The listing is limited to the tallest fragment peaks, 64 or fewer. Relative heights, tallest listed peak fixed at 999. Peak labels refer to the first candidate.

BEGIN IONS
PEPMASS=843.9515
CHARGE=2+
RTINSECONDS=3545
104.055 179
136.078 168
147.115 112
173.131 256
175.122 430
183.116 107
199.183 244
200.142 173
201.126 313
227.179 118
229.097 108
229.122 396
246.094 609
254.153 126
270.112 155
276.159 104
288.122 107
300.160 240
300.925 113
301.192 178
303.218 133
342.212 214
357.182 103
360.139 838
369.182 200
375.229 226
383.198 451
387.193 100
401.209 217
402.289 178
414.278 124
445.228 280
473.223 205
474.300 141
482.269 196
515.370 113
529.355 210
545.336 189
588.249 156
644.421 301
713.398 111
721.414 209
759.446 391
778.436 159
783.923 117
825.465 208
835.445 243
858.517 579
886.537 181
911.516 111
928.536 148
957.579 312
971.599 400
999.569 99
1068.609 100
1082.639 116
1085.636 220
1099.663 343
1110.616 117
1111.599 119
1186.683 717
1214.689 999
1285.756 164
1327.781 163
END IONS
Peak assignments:
- 175.122: y1 +R
- 303.218: y2 +K
- 402.289: y3 +V
- 515.370: y4 +I
- 644.421: y5 +E
- 759.446: y6 +D
- 858.517: y7 +V
- 971.599: y8 +L
- 1099.663: y9 +Q
- 1214.689: y10 +D
- 1327.781: y11 +I
- 721.414: y12(2+) +N
- 778.436: y13(2+) +N
- 246.094: b2 +MN
- 360.139: b3 +N
- 473.223: b4 +I
- 588.249: b5 +D
- 1082.639: y9-17
- 445.228: a4
- 835.445: prec-17(2+)
- 229.097: int(NN)
- 357.182: int(IDQ)
- 104.055: imm(M)
Call: MNNIDQLVDEIVKR
Match confidence: 90%
PTMs: none | Theoretical neutral mass: 1685.8771 Da | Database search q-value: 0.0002 | Protein's organism: Brochothrix thermosphacta | Observed mass: 1685.888 Da | Order not shown by the fragments: none
Probable second peptide in the scan: LDATVTQADLLAVVEK (2+, m/z 843.48): y1 147.115, b2 229.122, y2 276.159, b3 300.160, y3 375.229, b4 401.209, y4 474.300, y5 545.336, y8 886.537, y9 957.579, y10 1085.636, y11 1186.683, y12 1285.756

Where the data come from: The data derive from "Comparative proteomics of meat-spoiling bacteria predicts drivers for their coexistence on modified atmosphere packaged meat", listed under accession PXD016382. Sample details: material: bacterial cells; medium: meat simulation medium; time: exponential growth phase. Peptides were generated by digestion with trypsin. Note that the data were acquired on Q Exactive HF-X with HCD fragmentation.